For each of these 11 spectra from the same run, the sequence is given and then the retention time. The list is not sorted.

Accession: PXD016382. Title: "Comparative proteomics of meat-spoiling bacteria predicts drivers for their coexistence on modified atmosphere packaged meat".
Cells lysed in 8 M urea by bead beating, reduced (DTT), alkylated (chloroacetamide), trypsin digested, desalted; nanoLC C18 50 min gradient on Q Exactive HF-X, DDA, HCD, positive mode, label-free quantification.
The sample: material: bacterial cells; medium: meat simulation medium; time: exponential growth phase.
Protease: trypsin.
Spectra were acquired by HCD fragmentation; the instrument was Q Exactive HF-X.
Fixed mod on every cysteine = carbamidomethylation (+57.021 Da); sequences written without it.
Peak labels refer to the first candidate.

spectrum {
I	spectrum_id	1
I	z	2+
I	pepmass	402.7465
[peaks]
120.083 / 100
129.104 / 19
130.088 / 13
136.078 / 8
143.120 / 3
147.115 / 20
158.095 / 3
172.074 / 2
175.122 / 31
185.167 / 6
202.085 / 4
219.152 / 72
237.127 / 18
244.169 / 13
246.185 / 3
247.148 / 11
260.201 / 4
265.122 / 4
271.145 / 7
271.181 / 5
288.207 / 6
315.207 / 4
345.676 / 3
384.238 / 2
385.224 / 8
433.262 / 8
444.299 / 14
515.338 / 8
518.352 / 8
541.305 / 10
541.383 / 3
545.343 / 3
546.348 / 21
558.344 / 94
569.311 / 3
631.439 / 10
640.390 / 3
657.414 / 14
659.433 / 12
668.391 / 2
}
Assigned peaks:
120.083 imm F
158.095 y1-17
172.074 internal NG
175.122 y1
219.152 a2
247.148 b2
271.145 internal VNG
271.181 y2-17
288.207 y2
444.299 y4
558.344 y5
640.390 y6-17
657.414 y6
What it could be:
- FVNGVLR (near certain, 99%)
RT: 38.1 min

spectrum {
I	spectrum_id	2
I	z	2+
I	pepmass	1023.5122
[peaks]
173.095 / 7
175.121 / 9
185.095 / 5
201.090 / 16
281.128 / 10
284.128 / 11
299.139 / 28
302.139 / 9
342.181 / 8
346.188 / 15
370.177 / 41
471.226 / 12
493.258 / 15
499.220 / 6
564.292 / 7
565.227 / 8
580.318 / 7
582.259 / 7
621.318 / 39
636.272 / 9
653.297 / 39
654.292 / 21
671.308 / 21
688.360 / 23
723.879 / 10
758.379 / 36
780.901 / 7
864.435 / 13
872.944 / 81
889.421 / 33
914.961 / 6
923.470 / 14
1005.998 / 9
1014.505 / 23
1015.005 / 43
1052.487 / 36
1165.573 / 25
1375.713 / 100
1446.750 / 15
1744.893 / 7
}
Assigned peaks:
173.095 a2
175.121 y1
185.095 internal PS
201.090 b2
281.128 internal PSN-18
284.128 b3-18
299.139 internal PSN
302.139 b3
346.188 y3
370.177 internal PSNA
493.258 y4
564.292 y5
580.318 internal PSNAPI
582.259 b6-18
621.318 y6
653.297 b7-18
671.308 b7
688.360 y12^2
723.879 y13^2
758.379 y7
780.901 y14^2
864.435 y16-17^2
872.944 y16^2
889.421 y8
914.961 y17-17^2
923.470 y17^2
1014.505 p-18^2
1015.005 p-17^2
1052.487 y9
1165.573 y10
1375.713 y12
1446.750 y13
1744.893 y16
What it could be:
- EATPSNAPILYMHGAFGNR (near certain, 99%)
RT: 49.3 min

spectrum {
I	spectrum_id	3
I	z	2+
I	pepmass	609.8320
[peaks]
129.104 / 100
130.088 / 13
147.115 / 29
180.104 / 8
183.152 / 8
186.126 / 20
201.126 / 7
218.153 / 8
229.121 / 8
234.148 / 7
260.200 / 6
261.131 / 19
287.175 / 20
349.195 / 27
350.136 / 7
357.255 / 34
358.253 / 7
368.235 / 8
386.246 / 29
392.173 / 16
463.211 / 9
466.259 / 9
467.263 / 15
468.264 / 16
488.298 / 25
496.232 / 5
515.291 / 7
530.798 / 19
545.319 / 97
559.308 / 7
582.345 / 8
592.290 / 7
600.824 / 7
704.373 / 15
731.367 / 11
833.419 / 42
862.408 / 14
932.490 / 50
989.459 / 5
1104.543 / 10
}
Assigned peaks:
129.104 y1-18
130.088 y1-17
147.115 y1
186.126 internal GK
201.126 internal VE-28
229.121 internal VE
260.200 y2
287.175 b3
357.255 y3
368.235 b4-18
386.246 b4
488.298 y4
515.291 b5
530.798 y9^2
559.308 y10^2
600.824 p-18^2
704.373 y6
731.367 b7
833.419 y7
862.408 b8
932.490 y8
What it could be:
- TGKVETDMPIK (near certain, 99%)
RT: 32.2 min

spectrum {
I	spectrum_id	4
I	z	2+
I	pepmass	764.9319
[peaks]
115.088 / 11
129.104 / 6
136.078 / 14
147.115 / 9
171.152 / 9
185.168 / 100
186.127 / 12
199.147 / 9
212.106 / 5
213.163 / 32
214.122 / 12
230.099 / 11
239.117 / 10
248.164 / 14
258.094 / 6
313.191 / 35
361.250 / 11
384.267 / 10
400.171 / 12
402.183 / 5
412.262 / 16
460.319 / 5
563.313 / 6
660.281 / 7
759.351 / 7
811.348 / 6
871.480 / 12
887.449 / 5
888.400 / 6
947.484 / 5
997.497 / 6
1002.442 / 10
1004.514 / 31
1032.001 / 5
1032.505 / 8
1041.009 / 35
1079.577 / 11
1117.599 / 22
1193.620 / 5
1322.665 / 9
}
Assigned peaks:
129.104 y1-18
147.115 y1
171.152 a2
199.147 b2
313.191 b3
384.267 a4
412.262 b4
563.313 y5
947.484 y9
1004.514 y10
1117.599 y11
What it could be:
- VVNVIGNGNVSTDIK (near certain, 98%)
Looks chimeric with: VISGYTGGHVENPTYEEVLTK, 3+, precursor 765.06. Ions: b2 213.163, y2 248.164, y3 361.250, y4 460.319, y9 1079.577, y10 1193.620, y11 1322.665
RT: 43.5 min

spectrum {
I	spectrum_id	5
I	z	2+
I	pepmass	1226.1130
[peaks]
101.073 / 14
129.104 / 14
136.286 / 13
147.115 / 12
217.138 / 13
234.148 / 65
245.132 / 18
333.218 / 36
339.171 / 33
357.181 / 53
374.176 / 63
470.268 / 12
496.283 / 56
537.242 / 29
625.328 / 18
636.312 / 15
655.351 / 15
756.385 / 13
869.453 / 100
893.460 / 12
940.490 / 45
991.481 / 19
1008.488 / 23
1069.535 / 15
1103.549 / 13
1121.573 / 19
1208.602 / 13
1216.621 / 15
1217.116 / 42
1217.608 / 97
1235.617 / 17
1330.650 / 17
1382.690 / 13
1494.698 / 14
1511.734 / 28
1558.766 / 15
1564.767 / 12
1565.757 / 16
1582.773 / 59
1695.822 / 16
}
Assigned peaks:
101.073 imm Q
129.104 y1-18
147.115 y1
217.138 internal PF-28
234.148 y2
245.132 internal PF
333.218 y3
339.171 b3-18
357.181 b3
374.176 internal PFE
470.268 b4
496.283 y4
537.242 internal PFEY
625.328 y5
636.312 internal PFEYV
655.351 b6
869.453 y7
893.460 b8
940.490 y8
991.481 y17^2
1008.488 b9
1069.535 y9
1121.573 b10
1217.116 p-18^2
1217.608 b11-18
1235.617 b11
1330.650 y11
1382.690 b12
1494.698 b13-17
1511.734 b13
1558.766 y13
1564.767 b14-18
1565.757 b14-17
1582.773 b14
1695.822 y14
What it could be:
- EVQINATHDLNFEAPFEYVSK (near certain, 99%)
RT: 55.8 min

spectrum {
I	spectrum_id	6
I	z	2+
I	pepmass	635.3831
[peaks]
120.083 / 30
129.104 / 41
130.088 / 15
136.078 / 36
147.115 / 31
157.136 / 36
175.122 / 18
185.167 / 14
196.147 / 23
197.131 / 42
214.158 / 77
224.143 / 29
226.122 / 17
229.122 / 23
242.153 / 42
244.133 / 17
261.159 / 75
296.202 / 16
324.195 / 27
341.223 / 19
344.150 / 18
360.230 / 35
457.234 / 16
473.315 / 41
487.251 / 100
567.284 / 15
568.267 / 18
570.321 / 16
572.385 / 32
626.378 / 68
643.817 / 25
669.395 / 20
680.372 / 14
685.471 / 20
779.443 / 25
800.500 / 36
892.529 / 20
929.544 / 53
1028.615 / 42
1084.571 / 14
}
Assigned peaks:
129.104 y1-18
130.088 y1-17
147.115 y1
214.158 a2
224.143 b2-18
229.122 internal VE
242.153 b2
244.133 y2-17
261.159 y2
324.195 b3-17
341.223 b3
344.150 internal VED
360.230 y3
457.234 internal LVED
473.315 y4
567.284 b5-18
568.267 b5-17
572.385 y5
626.378 p-18^2
680.372 b6-18
685.471 y6
779.443 b7-18
800.500 y7
892.529 b8-18
929.544 y8
1028.615 y9
What it could be:
- QLVEDIVLVNK (near certain, 99%)
RT: 51.3 min

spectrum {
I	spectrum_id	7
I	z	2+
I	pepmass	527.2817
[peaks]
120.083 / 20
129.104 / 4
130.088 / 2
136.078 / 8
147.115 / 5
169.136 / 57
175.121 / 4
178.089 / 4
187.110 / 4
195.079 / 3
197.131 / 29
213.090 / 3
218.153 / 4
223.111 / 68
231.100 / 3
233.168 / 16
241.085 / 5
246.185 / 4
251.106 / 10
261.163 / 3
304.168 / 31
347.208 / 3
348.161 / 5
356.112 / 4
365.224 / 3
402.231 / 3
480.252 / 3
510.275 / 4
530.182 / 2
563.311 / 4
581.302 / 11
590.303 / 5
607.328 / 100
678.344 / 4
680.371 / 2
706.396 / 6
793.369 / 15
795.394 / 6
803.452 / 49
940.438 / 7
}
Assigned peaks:
136.078 imm Y
169.136 internal PV-28
175.121 y1
197.131 internal PV
223.111 a2
251.106 b2
304.168 y5^2
347.208 y3
348.161 b3
402.231 y7^2
510.275 y4
590.303 y5-17
607.328 y5
706.396 y6
803.452 y7
What it could be:
- SYPVPYTAR (near certain, 99%)
Looks chimeric with: EEDVTDFAK, 2+, precursor 527.25. Ions: y1 147.115, y2 218.153, y3 365.224, y4 480.252, y5 581.302, y6 680.371, y7 795.394
RT: 37.3 min

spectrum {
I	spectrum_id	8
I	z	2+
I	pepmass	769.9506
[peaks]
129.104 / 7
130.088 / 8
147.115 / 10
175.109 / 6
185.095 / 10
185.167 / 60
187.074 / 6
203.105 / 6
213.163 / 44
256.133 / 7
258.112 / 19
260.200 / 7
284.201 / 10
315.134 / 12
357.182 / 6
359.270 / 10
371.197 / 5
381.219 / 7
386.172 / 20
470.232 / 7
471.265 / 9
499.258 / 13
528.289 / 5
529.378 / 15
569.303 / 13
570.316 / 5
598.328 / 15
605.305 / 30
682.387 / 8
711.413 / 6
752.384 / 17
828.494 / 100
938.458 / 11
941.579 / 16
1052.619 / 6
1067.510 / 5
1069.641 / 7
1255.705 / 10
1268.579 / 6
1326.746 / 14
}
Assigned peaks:
129.104 y1-18
130.088 y1-17
147.115 y1
185.095 internal PS
185.167 a2
187.074 internal GE
213.163 b2
258.112 internal EQ
260.200 y2
284.201 b3
315.134 internal GEQ
359.270 y3
371.197 internal EQI
386.172 internal AGEQ
470.232 internal PSDGI
529.378 y5
569.303 internal PSDGIV
598.328 b6
711.413 b7
828.494 y8
941.579 y9
1052.619 y10-17
1069.641 y10
1255.705 y12
1326.746 y13
What it could be:
- VIAGEQIPSDGIVLK (very likely, 90%)
RT: 49.2 min

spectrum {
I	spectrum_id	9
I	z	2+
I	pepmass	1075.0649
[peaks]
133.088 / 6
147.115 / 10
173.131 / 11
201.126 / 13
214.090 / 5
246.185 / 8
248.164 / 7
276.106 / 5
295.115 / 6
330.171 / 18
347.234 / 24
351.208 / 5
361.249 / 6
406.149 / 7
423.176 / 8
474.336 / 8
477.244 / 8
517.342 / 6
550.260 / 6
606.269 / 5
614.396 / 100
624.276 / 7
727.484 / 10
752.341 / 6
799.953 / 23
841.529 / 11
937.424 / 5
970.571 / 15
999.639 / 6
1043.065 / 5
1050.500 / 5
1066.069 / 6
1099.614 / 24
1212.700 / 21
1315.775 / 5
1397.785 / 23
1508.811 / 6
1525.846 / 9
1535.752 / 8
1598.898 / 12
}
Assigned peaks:
147.115 y1
173.131 a2
201.126 b2
246.185 y2
276.106 internal M(ox)Q
295.115 internal FM(ox)
330.171 b3
347.234 y3
423.176 internal FM(ox)Q
477.244 b4
517.342 y5
606.269 b5-18
614.396 y6
624.276 b5
727.484 y7
752.341 b6
841.529 y8
937.424 b8
970.571 y9
1043.065 p-64^2
1050.500 b9
1099.614 y10
1212.700 y11
1397.785 y13
1508.811 y14-17
1525.846 y14
What it could be:
- SLEFM(ox)QGQLEENLPGLTVK (near certain, 99%)
RT: 55.6 min

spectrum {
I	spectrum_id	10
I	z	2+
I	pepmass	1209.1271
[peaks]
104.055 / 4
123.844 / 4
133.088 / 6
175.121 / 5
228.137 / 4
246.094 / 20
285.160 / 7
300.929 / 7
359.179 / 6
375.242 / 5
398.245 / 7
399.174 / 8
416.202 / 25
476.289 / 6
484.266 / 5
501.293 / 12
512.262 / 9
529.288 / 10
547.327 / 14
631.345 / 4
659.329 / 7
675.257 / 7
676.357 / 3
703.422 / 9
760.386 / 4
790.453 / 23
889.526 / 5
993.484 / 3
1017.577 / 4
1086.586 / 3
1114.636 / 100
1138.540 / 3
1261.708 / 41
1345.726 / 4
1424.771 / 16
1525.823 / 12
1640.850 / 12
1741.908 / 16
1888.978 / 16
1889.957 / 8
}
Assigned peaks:
104.055 imm M
175.121 y1
228.137 internal NI
246.094 b2
285.160 internal NIG
359.179 b3
375.242 y3
398.245 internal NIGI
399.174 b4-17
416.202 b4
476.289 y4
501.293 a5
512.262 b5-17
529.288 b5
547.327 y5
659.329 b6-17
676.357 b6
703.422 y7
760.386 b7-17
790.453 y8
889.526 y9
993.484 b9
1017.577 y10
1086.586 y20^2
1114.636 y11
1138.540 b10-18
1261.708 y12
1424.771 y13
1525.823 y14
1640.850 y15
1741.908 y16
1888.978 y17
What it could be:
- MNIGIFTDTYFPQVSGVATSIR (near certain, 98%)
RT: 64.4 min

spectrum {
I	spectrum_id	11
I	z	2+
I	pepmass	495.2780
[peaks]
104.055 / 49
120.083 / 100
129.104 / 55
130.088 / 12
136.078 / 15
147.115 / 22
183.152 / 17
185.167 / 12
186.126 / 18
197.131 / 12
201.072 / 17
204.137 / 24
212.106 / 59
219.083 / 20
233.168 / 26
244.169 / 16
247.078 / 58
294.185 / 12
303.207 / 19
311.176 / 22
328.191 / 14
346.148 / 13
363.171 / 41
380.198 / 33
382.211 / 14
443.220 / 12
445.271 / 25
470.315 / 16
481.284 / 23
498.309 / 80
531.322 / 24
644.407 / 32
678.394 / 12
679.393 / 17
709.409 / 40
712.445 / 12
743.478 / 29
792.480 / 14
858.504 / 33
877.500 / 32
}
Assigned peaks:
104.055 imm M
129.104 y1-18
130.088 y1-17
147.115 y1
186.126 y2-18
204.137 y2
219.083 a2
247.078 b2
303.207 y3
328.191 internal DVI
346.148 b3
443.220 internal DVID
531.322 y5
644.407 y6
743.478 y7
858.504 y8
What it could be:
- MDVIDLVGK (near certain, 99%)
RT: 53.0 min